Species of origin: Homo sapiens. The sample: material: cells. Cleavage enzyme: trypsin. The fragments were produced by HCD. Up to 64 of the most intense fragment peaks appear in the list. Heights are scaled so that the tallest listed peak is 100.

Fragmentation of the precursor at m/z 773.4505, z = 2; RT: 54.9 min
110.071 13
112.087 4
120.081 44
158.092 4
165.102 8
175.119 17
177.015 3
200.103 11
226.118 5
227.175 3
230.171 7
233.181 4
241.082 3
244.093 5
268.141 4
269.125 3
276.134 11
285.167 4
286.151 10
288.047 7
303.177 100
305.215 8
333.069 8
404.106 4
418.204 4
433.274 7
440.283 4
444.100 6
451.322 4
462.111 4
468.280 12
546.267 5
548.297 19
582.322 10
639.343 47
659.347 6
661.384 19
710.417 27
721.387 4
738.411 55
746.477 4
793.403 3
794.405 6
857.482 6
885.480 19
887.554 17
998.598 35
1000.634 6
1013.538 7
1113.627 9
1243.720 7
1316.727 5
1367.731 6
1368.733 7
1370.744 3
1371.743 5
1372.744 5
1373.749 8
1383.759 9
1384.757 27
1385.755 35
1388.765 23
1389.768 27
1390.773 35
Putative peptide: [+304.2071]-QDLLLLQDQR, 99%
Elemental formula: C61[13C]7H117N17[15N]2O21
Error: +1.1 ppm
Explained intensity: 33%
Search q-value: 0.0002
Stretches of unproven order: none
Labelled peaks: imm. R-NH3 (112.087), y1-NH3+ (158.092), y1+ (175.119), y2-H2O+ (285.167), y2-NH3+ (286.151), y2+ (303.177), intact tag (305.215), y3+ (418.204), b1+ (433.274), y4+ (546.267), b2+ (548.297), y5+ (659.347), b3+ (661.384), b5+ (887.554), y8+ (998.598), b6+ (1000.634), y9+ (1113.627), b8+ (1243.720)